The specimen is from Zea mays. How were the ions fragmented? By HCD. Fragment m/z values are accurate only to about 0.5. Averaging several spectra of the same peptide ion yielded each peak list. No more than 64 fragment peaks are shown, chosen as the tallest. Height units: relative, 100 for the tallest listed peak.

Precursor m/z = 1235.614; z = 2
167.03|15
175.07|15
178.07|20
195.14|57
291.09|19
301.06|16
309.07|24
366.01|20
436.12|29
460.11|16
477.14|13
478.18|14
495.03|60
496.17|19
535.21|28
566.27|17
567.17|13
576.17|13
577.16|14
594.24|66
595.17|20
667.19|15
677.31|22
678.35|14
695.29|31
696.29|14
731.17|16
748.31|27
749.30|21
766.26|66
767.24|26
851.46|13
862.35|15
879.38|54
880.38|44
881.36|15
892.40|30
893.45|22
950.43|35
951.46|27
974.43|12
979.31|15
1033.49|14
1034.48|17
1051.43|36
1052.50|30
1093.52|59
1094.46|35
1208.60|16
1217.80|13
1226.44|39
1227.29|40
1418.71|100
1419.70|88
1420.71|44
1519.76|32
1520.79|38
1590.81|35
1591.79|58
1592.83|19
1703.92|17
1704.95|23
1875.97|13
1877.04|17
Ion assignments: [(175.07, "y1 +R"), (436.12, "y4 +SSS"), (535.21, "y5 +V"), (892.40, "y8 +PFI"), (1419.70, "y13"), (1520.79, "y14 +T"), (1591.79, "y15 +A"), (1704.95, "y16 +I"), (1877.04, "y18 +TA"), (195.14, "b2 +GH"), (309.07, "b3 +N"), (366.01, "b4 +G"), (495.03, "b5 +E"), (594.24, "b6 +V"), (695.29, "b7 +T"), (766.26, "b8 +A"), (879.38, "b9 +I"), (950.43, "b10 +A"), (1051.43, "b11 +T"), (291.09, "b3-H2O"), (477.14, "b5-H2O"), (478.18, "b5-NH3"), (576.17, "b6-H2O"), (577.16, "b6-NH3"), (677.31, "b7-H2O"), (748.31, "b8-H2O"), (862.35, "b9-NH3"), (1033.49, "b11-H2O"), (1034.48, "b11-NH3"), (167.03, "a2"), (566.27, "a6"), (667.19, "a7"), (851.46, "a9"), (1226.44, "precursor-H2O++"), (496.17, "b5 isotope"), (595.17, "b6 isotope"), (696.29, "b7 isotope"), (767.24, "b8 isotope"), (1052.50, "b11 isotope"), (1420.71, "y13 isotope"), (1592.83, "y15 isotope")]
Match: GHNGEVTAIATPIDN[+0.9840]SPFIVSSSR (secure, 99%)
Formula: C106H168N30O38
Calculated monoisotopic mass: 2469.2136 Da
Cleavages seen: 14 of 23
Residues the ladder does not order: G1-H2, P12-S16, P17-I19